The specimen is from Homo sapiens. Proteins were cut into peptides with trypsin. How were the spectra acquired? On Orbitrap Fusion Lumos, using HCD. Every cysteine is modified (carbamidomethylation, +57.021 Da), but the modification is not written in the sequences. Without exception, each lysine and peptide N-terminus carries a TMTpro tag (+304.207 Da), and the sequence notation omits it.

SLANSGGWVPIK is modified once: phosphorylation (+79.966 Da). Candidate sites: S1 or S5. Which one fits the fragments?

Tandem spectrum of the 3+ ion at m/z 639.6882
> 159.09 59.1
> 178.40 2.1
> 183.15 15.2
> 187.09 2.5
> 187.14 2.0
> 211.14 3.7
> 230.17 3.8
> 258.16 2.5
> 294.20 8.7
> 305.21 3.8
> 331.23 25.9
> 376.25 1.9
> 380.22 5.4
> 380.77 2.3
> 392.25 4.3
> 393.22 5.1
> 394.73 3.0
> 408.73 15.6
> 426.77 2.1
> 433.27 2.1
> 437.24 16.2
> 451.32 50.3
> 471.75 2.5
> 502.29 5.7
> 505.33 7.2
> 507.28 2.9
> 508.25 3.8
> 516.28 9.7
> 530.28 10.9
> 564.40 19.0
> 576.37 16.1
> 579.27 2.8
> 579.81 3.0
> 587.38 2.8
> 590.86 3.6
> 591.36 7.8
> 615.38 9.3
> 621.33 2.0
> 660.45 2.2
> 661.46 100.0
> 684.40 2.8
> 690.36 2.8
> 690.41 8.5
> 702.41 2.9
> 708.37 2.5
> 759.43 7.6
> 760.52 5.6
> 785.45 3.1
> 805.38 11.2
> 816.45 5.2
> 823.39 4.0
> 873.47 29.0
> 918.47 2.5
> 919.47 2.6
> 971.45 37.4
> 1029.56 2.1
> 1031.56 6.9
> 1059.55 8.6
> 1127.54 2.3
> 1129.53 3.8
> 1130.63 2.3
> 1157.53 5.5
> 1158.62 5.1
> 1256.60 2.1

The site is S5, and the peptide is written SLANS(+79.97)GGWVPIK. Looking at b2 at 505.33, b3 at 576.37 and b4 at 690.41, the match is with S5, not with S1.

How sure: secure
Annotation:
  451.32 y1
  564.40 y2
  661.46 y3
  331.23 y3++
  760.52 y4
  380.77 y4++
  392.25 b1
  505.33 b2
  576.37 b3
  690.41 b4
  971.45 b7
  1157.53 b8
  1256.60 b9
  759.43 b5-H3PO4
  816.45 b6-H3PO4
  873.47 b7-H3PO4
  1059.55 b8-H3PO4
  1158.62 b9-H3PO4
  1129.53 a8
  183.15 internal PI-CO
  211.14 internal PI
  159.09 Imm-W
  305.21 intact tag